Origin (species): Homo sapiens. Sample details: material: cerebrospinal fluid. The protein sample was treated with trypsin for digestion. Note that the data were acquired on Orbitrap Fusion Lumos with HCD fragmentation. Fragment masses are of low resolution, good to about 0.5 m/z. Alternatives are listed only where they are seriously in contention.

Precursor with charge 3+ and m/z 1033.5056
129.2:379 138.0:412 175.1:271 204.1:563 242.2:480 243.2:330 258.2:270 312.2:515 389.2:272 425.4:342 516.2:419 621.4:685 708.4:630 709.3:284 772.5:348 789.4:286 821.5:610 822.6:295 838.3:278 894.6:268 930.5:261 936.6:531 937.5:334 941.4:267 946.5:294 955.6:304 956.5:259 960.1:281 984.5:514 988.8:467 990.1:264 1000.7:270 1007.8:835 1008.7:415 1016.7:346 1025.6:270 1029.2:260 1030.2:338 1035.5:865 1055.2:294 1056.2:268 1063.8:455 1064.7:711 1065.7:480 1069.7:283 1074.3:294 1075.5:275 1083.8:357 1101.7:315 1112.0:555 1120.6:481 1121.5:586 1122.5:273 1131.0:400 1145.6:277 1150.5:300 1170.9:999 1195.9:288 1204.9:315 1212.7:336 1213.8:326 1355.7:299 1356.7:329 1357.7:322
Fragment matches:
175.1,y1
312.2,y2
425.4,y3
621.4,y5
708.4,y6
821.5,y7
936.6,y8
1212.7,y10
1356.7,y12
1007.8,y18++
1120.6,y20++
242.2,b2
1195.9,b21++
1055.2,y19-H2O++
1355.7,y24-H2O++
709.3,y6 M+1
822.6,y7 M+1
937.5,y8 M+1
1357.7,y12 M+1
Proposed peptides:
* LQETSNWLLSQQQADGSFQ(+0.98)DLSPVIHR (0.55)
* LQETSNWLLSQQQ(+0.98)ADGSFQDLSPVIHR (0.10)
* LQETSNWLLSQQ(+0.98)QADGSFQDLSPVIHR (0.10)
* LQETSNWLLSQ(+0.98)QQADGSFQDLSPVIHR (0.10)
From protein: Complement C4-B (C4B, P0C0L5)
Observed mass: 3097.495 Da